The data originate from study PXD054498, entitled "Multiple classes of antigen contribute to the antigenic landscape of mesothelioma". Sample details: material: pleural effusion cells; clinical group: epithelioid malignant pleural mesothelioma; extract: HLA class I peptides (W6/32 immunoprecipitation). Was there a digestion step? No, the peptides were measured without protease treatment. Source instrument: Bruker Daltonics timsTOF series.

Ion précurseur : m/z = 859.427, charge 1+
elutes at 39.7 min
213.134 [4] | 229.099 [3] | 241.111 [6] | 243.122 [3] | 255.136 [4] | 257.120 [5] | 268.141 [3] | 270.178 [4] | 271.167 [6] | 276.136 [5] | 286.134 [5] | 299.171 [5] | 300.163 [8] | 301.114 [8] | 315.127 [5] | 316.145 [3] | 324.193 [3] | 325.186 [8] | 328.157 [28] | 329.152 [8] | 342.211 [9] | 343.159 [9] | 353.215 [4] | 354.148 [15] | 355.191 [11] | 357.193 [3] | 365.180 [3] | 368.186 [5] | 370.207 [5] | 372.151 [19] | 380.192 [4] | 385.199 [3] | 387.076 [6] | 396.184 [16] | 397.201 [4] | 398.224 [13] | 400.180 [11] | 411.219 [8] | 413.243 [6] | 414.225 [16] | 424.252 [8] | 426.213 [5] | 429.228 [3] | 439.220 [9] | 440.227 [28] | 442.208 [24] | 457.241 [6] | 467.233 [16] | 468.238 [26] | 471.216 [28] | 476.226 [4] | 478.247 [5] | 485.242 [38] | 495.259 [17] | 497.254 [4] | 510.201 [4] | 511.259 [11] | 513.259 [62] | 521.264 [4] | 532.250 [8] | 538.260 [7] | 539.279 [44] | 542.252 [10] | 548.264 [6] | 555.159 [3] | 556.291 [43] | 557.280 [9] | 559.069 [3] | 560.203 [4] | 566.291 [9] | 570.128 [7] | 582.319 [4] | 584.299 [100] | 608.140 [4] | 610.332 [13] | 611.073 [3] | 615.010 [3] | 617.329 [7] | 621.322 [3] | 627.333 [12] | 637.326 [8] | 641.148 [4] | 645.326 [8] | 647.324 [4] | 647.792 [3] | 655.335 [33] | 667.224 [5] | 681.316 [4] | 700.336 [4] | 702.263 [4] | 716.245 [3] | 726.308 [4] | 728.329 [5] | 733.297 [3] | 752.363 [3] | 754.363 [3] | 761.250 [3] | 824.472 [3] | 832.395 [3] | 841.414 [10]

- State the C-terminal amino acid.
  W (tryptophan).

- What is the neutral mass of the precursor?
  In daltons, 858.420, from (m/z − 1.00728) × 1.

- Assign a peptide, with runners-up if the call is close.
  1) DVLGGAAAW (0.99)

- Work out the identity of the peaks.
  int. GGAA	257.12
int. VLG	270.18
y2	276.14
int. LGGA	299.17
y3-H2O	329.15
b4	385.20
b6-H2O	495.26
b6	513.26
y6	532.25
b7-H2O	566.29
b7	584.30
a8	627.33
b8-H2O	637.33
y7	645.33
b8	655.34
prec-H2O	841.41

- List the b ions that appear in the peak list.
  b4, b6, b7 and b8.

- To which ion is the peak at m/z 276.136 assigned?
  m/z 276.136 corresponds to y2, i.e. the last 2 residues (AW), charge 1+.